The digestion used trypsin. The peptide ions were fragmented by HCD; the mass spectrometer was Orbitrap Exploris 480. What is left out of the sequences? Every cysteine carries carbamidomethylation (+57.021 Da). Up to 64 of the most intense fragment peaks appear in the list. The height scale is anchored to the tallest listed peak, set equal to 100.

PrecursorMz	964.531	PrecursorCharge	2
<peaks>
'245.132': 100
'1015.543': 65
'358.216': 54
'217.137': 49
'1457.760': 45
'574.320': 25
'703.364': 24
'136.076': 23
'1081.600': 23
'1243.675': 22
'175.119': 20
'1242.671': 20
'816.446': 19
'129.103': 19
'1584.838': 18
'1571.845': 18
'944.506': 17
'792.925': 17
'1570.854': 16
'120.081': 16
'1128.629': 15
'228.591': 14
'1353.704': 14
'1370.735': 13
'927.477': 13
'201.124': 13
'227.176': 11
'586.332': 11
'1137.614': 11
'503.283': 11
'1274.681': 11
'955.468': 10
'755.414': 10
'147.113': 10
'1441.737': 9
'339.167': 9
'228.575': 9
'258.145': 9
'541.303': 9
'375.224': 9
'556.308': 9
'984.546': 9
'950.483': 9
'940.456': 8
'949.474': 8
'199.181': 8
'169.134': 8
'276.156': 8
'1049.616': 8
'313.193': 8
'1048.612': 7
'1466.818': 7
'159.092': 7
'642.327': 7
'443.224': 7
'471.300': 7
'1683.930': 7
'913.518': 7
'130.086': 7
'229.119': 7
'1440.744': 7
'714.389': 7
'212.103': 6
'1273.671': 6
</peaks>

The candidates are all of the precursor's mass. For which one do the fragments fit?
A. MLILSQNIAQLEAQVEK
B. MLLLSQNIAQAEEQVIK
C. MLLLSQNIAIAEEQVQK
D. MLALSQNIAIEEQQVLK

MLILSQNIAQLEAQVEK, candidate A. Matched b and y ions: 20 for A, 16 for B, 14 for C and 4 for D.

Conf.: 0.99
Ions assigned:
- y1-H2O, 129.103
- y1-NH3, 130.086
- y1, 147.113
- internal LI-CO, 199.181
- internal LS, 201.124
- a2, 217.137
- internal LI, 227.176
- internal VE, 229.119
- b2, 245.132
- y2-H2O, 258.145
- y2, 276.156
- b3, 358.216
- y3, 375.224
- internal LSQN, 443.224
- b4, 471.300
- y4, 503.283
- y5-H2O, 556.308
- y5, 574.320
- y6, 703.364
- y7, 816.446
- b8, 913.518
- y8-NH3, 927.477
- y8, 944.506
- b9, 984.546
- y9, 1015.543
- y10, 1128.629
- y11, 1242.671
- y11 isotope, 1243.675
- y12-NH3, 1353.704
- y12, 1370.735
- y13-NH3, 1440.744
- y13-NH3 isotope, 1441.737
- y13, 1457.760
- y14, 1570.854
- y14 isotope, 1571.845
- y15, 1683.930